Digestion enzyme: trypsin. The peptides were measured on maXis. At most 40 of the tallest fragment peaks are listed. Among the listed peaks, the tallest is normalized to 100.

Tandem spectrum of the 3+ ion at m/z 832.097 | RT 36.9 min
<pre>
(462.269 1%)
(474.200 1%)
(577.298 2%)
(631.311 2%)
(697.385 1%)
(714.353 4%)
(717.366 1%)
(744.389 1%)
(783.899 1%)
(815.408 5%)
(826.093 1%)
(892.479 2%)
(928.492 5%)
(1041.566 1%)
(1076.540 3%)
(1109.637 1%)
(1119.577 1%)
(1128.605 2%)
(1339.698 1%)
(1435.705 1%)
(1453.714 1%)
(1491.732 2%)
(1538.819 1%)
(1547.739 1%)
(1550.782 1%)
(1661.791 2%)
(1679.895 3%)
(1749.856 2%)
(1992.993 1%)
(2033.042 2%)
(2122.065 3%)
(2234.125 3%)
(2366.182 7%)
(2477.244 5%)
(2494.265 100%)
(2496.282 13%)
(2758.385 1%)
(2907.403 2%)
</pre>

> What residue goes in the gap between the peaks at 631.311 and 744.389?
Delta = 113.078; match: leucine or isoleucine (L/I) (residue mass 113.084).

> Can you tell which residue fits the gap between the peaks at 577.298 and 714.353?
Peak-to-peak difference 137.055; matches histidine (H), residue mass 137.059.

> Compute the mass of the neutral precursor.
It comes to 2493.269 Da, via (m/z − 1.00728) × 3.

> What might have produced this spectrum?
#1 KMLEEIMKYEASILTHDSSIR | 99%

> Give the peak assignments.
462.269 (y4); 577.298 (y5); 631.311 (b5); 714.353 (y6); 744.389 (b6); 783.899 (b13++); 815.408 (y7); 826.093 (precursor-H2O+++); 928.492 (y8); 1041.566 (y9); 1128.605 (y10); 1435.705 (b12-H2O); 1453.714 (b12); 1491.732 (y13); 1679.895 (b14); 1992.993 (y17); 2033.042 (b17); 2122.065 (y18); 2366.182 (y20); 2494.265 (precursor)

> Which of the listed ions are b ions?
b5, b6, b12, b13, b14 and b17.

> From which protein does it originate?
Fibrinogen gamma chain (FGG, P02679), residues 114 to 134.

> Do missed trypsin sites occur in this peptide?
The sequence shows 2: after K1 and K8.

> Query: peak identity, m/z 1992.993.
Peak at m/z 1992.993, assigned y17: the last 17 residues (EIMKYEASILTHDSSIR), charge 1+.